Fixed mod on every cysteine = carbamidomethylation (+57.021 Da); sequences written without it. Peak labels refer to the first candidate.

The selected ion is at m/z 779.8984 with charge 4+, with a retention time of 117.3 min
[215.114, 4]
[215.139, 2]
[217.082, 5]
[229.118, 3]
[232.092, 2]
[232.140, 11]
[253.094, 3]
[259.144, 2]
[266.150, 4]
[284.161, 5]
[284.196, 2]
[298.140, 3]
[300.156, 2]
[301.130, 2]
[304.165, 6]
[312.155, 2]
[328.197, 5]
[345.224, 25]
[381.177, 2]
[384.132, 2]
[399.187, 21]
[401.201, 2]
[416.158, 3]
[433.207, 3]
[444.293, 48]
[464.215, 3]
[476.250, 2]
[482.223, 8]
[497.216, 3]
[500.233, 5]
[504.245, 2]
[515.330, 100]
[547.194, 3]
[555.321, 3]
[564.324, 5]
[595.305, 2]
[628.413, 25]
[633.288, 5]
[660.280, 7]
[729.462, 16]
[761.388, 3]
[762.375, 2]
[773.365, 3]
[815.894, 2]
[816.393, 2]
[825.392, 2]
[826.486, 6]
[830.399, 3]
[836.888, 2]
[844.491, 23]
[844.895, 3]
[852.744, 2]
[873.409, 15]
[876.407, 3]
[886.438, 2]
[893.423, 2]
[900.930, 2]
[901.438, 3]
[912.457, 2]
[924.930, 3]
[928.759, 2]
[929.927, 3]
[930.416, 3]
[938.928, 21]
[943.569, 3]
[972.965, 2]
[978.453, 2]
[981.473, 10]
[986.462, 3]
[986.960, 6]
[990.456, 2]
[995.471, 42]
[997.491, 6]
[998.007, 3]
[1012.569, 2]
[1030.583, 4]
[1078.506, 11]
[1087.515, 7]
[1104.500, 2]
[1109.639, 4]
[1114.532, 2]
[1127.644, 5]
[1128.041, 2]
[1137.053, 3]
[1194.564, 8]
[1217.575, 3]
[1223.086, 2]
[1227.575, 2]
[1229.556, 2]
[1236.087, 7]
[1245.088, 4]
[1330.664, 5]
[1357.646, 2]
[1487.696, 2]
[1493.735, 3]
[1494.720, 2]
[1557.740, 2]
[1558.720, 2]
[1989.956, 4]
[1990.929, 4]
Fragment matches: 215.114 -> y2-NH3, 215.139 -> internal-TL, 217.082 -> internal-DT, 229.118 -> internal-VE, 232.140 -> y2, 253.094 -> internal-HD, 266.150 -> internal-PSV-H2O, 284.161 -> internal-PSV, 284.196 -> internal-LAV, 300.156 -> internal-VEA, 301.130 -> internal-YH, 304.165 -> b3, 328.197 -> y3-NH3, 345.224 -> y3, 384.132 -> internal-HDM, 399.187 -> internal-PSVD, 401.201 -> internal-DTLA, 416.158 -> internal-YHD, 433.207 -> b4, 444.293 -> y4, 476.250 -> a5, 497.216 -> internal-HDMI, 500.233 -> internal-PSVDT, 504.245 -> b5, 515.330 -> y5, 547.194 -> internal-YHDM, 555.321 -> y11-H2O++, 564.324 -> y11++, 628.413 -> y6, 633.288 -> b6, 729.462 -> y7, 761.388 -> b7, 815.894 -> b14++, 816.393 -> b14++ M+1, 826.486 -> y8-H2O, 830.399 -> b22+++, 844.491 -> y8, 873.409 -> b15++, 876.407 -> b8, 929.927 -> b16-H2O++, 930.416 -> b16-NH3++, 938.928 -> b16++, 986.462 -> b17-H2O++, 986.960 -> b17-NH3++, 990.456 -> b9, 995.471 -> b17++, 1012.569 -> y10-H2O, 1030.583 -> y10, 1078.506 -> b19-H2O++, 1087.515 -> b19++, 1104.500 -> b10, 1109.639 -> y11-H2O, 1127.644 -> y11, 1128.041 -> b20-H2O++, 1137.053 -> b20++, 1194.564 -> b21++, 1217.575 -> b11, 1236.087 -> b22-H2O++, 1245.088 -> b22++, 1330.664 -> b12, 1493.735 -> b13, 1989.956 -> b17
Peptide candidates:
1. GFVEAEKDNNLIYHDMIPSVDTLAVIGR (99%)
Modifications: none
Molecular formula: C138H218N36O44S
Calculated monoisotopic mass: 3115.5648 Da
Bond coverage: 24 of 27
Protein match: BRO1 domain-containing protein (NEMVEDRAFT_v1g181204, A7RRP2)
Stretches of unproven order: G1-V3, G27-R28

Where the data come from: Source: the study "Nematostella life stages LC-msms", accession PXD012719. The sample originates from Nematostella vectensis. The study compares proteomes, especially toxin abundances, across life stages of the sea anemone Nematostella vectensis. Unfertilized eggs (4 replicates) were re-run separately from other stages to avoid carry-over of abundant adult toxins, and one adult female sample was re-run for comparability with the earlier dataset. The protein sample was treated with trypsin for digestion. Instrument = Q Exactive; fragmentation = HCD.